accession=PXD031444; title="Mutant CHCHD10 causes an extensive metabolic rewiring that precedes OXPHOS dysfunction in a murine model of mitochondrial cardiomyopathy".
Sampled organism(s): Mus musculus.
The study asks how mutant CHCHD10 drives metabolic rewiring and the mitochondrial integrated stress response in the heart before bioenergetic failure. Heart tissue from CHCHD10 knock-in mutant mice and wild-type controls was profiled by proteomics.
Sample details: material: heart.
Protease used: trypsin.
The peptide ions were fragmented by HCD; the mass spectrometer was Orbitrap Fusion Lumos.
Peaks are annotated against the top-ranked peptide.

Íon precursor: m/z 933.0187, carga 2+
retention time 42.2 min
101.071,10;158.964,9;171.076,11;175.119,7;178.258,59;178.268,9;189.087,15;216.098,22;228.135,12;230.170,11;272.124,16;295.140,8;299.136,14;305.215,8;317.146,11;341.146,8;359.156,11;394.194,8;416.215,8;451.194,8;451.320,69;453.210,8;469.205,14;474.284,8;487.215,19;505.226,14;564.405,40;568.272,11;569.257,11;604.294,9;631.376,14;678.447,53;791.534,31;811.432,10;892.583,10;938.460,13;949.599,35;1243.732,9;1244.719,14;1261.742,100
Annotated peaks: 1261.742: y9, 451.320: y1, 678.447: y3, 564.405: y2, 949.599: y6, 791.534: y4, 216.098: internal SQ, 487.215: b5-H2O, 272.124: b3-H2O, 189.087: b2, 299.136: internal TSQ-H2O, 631.376: y9²⁺, 505.226: b5, 1244.719: y9-NH3, 228.135: internal QV, 171.076: b2-H2O, 317.146: internal TSQ, 359.156: b4-H2O, 892.583: y5, 101.071: Q immonium, 1243.732: y9-H2O, 604.294: b6, 305.215: tag ion, 416.215: internal TSQV
Proposed sequence: TSTSQVPSQGTLNLK[TMTpro]
How sure: 99%
Error: +0.1 ppm | Matched intensity: 74% | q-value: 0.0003 | Species: Mus musculus | Order taken from the database: T1-S2, T3-Q5, P7-Q9